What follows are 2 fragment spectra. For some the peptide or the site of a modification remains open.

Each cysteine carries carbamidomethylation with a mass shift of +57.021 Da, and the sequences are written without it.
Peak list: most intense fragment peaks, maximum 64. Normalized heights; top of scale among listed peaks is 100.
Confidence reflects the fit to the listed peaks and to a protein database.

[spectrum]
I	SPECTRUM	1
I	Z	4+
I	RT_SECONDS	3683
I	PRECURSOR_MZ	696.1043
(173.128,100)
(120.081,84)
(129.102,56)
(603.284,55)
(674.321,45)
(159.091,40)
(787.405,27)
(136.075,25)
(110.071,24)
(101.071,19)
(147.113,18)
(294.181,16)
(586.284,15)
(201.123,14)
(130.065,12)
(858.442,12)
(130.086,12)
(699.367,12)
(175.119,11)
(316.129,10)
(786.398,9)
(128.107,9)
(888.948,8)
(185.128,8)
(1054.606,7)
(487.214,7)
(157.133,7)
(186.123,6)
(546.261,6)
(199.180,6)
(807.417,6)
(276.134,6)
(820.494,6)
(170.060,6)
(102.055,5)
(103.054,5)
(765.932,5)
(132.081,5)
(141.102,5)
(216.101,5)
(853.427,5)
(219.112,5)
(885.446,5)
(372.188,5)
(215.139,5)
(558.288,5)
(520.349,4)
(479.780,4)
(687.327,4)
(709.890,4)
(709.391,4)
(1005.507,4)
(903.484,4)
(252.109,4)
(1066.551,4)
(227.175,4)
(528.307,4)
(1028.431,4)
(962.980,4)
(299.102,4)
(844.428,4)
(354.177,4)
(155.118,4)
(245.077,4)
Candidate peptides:
1. EGSQGSHVYTKALLAYAFALAGNQER: 90%
Source protein: Alpha-2-macroglobulin (A2M, Q7SIH1) | Protein positions: 1174-1199
Labelled peaks: 175.12 = y1 +R | 546.26 = y4 +NQE | 603.28 = y5 +G | 674.32 = y6 +A | 787.41 = y7 +L | 858.44 = y8 +A | 1005.51 = y9 +F | 853.43 = b16^2 | 888.95 = b17^2 +A | 844.43 = b16-18^2 | 102.06 = a1 | 101.07 = immonium Q | 110.07 = immonium H | 120.08 = immonium F | 136.08 = immonium Y

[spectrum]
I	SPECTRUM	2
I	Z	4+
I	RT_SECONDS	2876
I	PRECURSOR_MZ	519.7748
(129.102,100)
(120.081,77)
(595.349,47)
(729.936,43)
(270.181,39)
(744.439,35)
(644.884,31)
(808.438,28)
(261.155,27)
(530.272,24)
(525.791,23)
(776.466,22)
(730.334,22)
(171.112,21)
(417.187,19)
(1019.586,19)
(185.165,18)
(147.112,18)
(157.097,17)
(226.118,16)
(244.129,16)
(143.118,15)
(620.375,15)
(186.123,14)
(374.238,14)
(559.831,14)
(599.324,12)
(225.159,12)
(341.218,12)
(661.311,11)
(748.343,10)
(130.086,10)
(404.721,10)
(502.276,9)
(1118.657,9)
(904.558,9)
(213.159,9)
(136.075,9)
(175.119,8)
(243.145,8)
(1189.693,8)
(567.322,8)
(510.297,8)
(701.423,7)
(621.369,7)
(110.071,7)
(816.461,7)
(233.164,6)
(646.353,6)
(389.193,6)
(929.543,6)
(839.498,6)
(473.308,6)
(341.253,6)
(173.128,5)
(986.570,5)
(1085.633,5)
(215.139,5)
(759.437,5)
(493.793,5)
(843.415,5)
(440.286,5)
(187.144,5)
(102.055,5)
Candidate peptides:
1. EPAHLMSLFGGKPM[+15.9949]IIYR: 60%
Labelled peaks: 175.12 = y1 +R | 808.44 = y6 | 404.72 = y6^2 | 525.79 = y9^2 +GGK | 599.32 = y10^2 +F | 744.44 = y6-64 | 986.57 = y9-64 | 493.79 = y9-64^2 | 567.32 = y10-64^2 | 417.19 = b4-18 | 530.27 = b5-18 | 661.31 = b6-18 | 748.34 = b7-18 | 102.06 = a1 | 243.15 = int. GGK | 110.07 = immonium H | 120.08 = immonium F | 136.08 = immonium Y
Apparently also in the isolation window: VGLVAVDKGVFVLNK, 3+, precursor 519.98. Ions: 147.11 = y1 | 157.10 = b2 | 261.16 = y2 | 270.18 = b3 | 374.24 = y3 | 440.29 = b5 | 473.31 = y4 | 620.38 = y5 | 776.47 = y7 | 839.50 = b9 | 904.56 = y8 | 1019.59 = y9 | 1085.63 = b11 | 1118.66 = y10 | 1189.69 = y11

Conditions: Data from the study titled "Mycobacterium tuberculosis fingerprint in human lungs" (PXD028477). Species in the dataset: Homo sapiens and Mycobacterium tuberculosis H37Rv. Sample conditions: material: exhaled breath condensate; extract: total protein, trypsin digest. Protein digestion was performed with trypsin. Instrument | Q Exactive HF-X.